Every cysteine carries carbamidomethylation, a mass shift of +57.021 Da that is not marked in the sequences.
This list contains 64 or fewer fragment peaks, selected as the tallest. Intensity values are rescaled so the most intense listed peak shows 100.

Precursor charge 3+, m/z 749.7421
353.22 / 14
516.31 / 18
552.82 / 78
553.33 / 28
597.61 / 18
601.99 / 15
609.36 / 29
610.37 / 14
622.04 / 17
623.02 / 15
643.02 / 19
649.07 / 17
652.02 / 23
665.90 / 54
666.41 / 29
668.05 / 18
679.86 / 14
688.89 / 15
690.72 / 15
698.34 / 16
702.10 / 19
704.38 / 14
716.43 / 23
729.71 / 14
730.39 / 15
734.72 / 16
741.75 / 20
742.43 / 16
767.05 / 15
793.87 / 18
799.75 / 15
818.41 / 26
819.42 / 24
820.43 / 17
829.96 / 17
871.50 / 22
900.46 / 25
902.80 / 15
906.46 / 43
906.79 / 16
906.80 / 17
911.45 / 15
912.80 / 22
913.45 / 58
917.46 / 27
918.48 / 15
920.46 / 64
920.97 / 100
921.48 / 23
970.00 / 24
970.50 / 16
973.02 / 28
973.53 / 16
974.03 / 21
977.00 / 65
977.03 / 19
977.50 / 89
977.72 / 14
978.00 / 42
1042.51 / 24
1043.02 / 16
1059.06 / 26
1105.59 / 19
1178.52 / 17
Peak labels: b9++ at 552.82 | b10++ at 609.36 | b11++ at 665.90 | y6 at 704.38 | b6-H2O at 716.43 | y7 at 818.41 | b14++ at 829.96 | y8-NH3 at 900.46 | y8 at 917.46 | y8 iso1 at 918.48 | y18++ at 1042.51
Proposed peptide: YLSKIEELQLIVNDKSQNL
Chance of being right: 99%
Precursor mass error: -5.0 ppm; Backbone bonds with an ion: 7 of 18; Organism: Homo sapiens; Residues whose order the peaks leave open: L2-Q9, K15-L19

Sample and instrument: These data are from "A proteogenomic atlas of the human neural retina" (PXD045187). The biological material was derived from Homo sapiens. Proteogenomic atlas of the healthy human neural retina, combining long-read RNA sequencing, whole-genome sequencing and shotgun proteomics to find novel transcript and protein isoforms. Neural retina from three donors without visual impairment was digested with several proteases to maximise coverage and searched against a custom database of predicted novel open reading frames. Retina homogenised, reduced/alkylated, in-solution digestion with trypsin, chymotrypsin or LysC+AspN; Evosep One C18 (30 samples/day), timsTOF Pro 2, positive mode dda-PASEF. The proteins were cleaved with chymotrypsin. What were the spectra measured on? timsTOF Pro 2. Fragment m/z values are accurate only to about 0.5.